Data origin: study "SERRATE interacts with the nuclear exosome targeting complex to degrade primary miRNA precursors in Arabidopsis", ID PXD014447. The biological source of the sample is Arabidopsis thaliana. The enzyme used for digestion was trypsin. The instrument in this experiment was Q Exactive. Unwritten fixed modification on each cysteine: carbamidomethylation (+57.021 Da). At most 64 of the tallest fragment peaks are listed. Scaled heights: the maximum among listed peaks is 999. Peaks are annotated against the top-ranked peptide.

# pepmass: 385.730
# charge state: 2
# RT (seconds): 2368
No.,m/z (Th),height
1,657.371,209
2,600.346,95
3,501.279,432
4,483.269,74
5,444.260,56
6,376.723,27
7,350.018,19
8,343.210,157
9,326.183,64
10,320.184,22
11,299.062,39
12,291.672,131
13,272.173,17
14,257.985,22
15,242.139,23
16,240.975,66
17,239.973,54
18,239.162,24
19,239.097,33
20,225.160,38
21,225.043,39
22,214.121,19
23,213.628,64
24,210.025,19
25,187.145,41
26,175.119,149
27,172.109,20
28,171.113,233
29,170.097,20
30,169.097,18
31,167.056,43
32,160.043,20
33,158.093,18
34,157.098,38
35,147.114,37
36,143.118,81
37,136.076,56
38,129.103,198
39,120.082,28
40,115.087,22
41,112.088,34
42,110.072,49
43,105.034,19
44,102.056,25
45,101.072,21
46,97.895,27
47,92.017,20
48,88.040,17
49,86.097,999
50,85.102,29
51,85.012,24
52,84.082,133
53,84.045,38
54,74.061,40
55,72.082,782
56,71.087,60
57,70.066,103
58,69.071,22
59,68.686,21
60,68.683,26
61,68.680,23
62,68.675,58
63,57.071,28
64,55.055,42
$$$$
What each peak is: y1 175.119, y3 343.210, y4 444.260, y5 501.279, y6 600.346, y7 657.371, b2 171.113, y1-NH3 158.093, y3-NH3 326.183, y4-H2O(2+) 213.628, y4-NH3(2+) 214.121, y5-H2O 483.269, y5-H2O(2+) 242.139, y6-H2O(2+) 291.672, y7-H2O(2+) 320.184, a2 143.118, precursor-H2O(2+) 376.723, int GV-CO 129.103, int GV 157.098, int PA 169.097, imm P 70.066, imm V 72.082, imm T 74.061, imm L/I 86.097, imm R-NH3 112.088
Best hit: LGVGTPAR (confidence 99%)
Modified residues: none; Monoisotopic mass: 769.4446 Da; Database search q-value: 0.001; Neutral mass: 769.445 Da